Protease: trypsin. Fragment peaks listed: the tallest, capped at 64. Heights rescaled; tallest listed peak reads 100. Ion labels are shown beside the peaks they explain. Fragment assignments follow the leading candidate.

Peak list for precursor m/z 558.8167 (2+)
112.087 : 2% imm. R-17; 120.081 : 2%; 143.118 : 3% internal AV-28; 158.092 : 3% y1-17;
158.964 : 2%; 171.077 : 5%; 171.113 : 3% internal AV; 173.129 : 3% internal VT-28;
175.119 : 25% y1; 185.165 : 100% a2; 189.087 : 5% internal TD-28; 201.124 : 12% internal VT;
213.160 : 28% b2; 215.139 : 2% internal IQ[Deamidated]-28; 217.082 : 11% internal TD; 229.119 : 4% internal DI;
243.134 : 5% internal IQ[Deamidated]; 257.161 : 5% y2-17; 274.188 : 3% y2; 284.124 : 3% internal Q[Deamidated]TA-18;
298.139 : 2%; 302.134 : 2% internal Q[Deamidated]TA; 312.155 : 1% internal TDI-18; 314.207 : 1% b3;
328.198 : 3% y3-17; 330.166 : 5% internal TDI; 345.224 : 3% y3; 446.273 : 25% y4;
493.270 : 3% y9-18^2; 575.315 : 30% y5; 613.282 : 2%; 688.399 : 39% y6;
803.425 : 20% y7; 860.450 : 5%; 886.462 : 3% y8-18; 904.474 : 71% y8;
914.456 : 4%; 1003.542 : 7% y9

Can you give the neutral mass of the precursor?
The calculation (m/z − 1.00728) × 2 returns 1115.619 Da.

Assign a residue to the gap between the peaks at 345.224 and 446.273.
The match is threonine (T): gap 101.049, residue mass 101.048.

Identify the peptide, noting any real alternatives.
  LVTDIQ[Deamidated]TAVR (confident)

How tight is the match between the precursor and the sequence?
m/z calculated: 558.8166. Resulting error: +0.2 ppm.

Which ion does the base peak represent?
The annotation at m/z 185.165 is a2, which stands for the first 2 residues (LV), charge 1+, minus CO.

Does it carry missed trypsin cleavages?
No site was missed.

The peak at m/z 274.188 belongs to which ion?
m/z 274.188: y2, the last 2 residues (VR), charge 1+.